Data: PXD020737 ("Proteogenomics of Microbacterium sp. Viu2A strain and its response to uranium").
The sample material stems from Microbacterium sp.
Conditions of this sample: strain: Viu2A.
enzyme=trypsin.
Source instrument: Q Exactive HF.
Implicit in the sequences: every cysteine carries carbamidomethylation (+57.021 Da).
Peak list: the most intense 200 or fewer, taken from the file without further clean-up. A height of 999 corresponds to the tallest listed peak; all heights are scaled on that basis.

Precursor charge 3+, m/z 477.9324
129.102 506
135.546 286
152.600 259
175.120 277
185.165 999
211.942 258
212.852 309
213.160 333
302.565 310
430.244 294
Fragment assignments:
175.120	y1
430.244	y4
213.160	b2
185.165	a2
Suggested sequence: IVEYANRRPSAR
Match probability: 0.90
Modified residues: none | Explained intensity: 50% | Backbone bonds with an ion: 3 of 11 | Source protein: NADP-specific glutamate dehydrogenase (gdhA, A0ACD4B3I3) | Protein positions: 300-311 | Precursor neutral mass: 1430.775 Da | Stretches of unproven order: I1-V2, E3-R8, P9-A11